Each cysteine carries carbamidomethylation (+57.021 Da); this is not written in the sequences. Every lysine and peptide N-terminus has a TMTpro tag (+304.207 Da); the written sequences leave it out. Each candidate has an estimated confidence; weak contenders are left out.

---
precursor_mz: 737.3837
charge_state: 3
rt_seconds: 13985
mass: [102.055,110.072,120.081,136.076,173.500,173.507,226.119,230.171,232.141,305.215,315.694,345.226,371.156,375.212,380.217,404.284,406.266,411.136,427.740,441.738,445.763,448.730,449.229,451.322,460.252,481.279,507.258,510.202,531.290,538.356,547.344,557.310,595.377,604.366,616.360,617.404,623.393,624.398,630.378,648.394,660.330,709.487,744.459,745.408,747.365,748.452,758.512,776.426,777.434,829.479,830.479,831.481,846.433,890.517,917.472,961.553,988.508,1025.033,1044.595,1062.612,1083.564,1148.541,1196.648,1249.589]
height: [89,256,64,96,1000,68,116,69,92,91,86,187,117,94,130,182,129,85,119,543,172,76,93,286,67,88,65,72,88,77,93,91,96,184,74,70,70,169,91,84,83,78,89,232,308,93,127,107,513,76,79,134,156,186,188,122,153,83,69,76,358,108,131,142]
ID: EITELATCAAVSEADIGR
Reliability: 99%
Elemental formula: C86[13C]7H157N23[15N]2O34S | Share of listed intensity explained: 33% | Bond coverage: 15 of 17 | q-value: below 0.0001 | Species: Mus musculus | Neutral mass: 2209.129 Da | Order not shown by the fragments: E1-I2, G17-R18
Explained peaks: 232.141 (y2), 345.226 (y3), 460.252 (y4), 531.290 (y5), 660.330 (y6), 747.365 (y7), 846.433 (y8), 917.472 (y9), 988.508 (y10), 1148.541 (y11), 1249.589 (y12), 547.344 (b2), 648.394 (b3), 777.434 (b4), 890.517 (b5), 961.553 (b6), 1062.612 (b7), 630.378 (b3-H2O), 1044.595 (b7-H2O), 406.266 (a1), 102.055 (imm. E), 305.215 (tag ion)

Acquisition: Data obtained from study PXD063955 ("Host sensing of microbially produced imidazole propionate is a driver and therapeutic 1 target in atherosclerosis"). The sample comes from Mus musculus. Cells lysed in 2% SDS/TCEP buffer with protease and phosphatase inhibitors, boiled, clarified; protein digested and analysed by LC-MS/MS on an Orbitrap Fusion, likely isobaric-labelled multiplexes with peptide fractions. The protease used was trypsin. Data were collected with HCD fragmentation on Orbitrap Fusion.